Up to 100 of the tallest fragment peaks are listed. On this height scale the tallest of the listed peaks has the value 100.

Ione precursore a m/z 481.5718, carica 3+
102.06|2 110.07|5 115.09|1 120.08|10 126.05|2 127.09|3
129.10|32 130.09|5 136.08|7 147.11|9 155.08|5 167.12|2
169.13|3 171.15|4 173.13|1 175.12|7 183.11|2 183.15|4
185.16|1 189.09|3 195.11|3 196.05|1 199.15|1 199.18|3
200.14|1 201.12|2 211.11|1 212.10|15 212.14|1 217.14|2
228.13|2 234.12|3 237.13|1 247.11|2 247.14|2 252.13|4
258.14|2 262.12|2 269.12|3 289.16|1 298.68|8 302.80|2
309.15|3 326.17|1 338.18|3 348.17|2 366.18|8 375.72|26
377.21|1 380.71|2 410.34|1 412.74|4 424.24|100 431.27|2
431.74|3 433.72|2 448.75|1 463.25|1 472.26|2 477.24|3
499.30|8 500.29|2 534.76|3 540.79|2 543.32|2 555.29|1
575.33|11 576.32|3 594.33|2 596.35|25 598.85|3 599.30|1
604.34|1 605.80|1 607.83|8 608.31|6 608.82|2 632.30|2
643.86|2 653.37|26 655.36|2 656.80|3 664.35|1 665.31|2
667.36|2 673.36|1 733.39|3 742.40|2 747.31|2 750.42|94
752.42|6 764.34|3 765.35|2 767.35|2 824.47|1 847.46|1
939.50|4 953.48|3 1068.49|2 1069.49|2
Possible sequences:
  INFDSNSAYRQK: 90%
PTMs: none
Elemental formula: C62H95N19O21
Calculated monoisotopic mass: 1441.6950 Da
Precursor mass error: -1.0 ppm
Share of listed intensity explained: 15%
Cleavages seen: 8 of 11
Protein match: Succinate--CoA ligase [ADP-forming] subunit beta, mitochondrial (Sucla2, Q9Z2I9)
Residues: 275-286
Taxon: Mus musculus
Order taken from the database: N6-A8, R10-Q11
Peak identities: 120.08 -> immonium F, 129.10 -> y1-H2O, 130.09 -> y1-NH3, 136.08 -> immonium Y, 147.11 -> y1, 200.14 -> a2, 211.11 -> b2-NH3, 228.13 -> b2, 258.14 -> y2-NH3, 289.16 -> y4-NH3++, 431.27 -> y3, 433.72 -> y7++, 477.24 -> y8++, 534.76 -> y9++, 594.33 -> y4, 656.80 -> y11-NH3++, 665.31 -> y11++, 953.48 -> y8
Another precursor seems to contribute: GGPPGPPINR (2+), giving 175.12 -> y1, 212.10 -> b3, 309.15 -> b4, 366.18 -> b5, 499.30 -> y4, 596.35 -> y5, 653.37 -> y6, 673.36 -> b8, 750.42 -> y7

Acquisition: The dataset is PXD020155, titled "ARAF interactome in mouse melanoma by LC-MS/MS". The sample derives from Mus musculus. Conditions of this sample: strain: NRAS-mutated mouse melanoma cells; material: cultured melanoma cells; medium: HAM F-12 with 10% fetal bovine serum; extract: anti-ARAF immunoprecipitation, on-bead tryptic digest. The proteins were cleaved with trypsin. Precursors were fragmented using HCD; instrument: Q Exactive HF-X.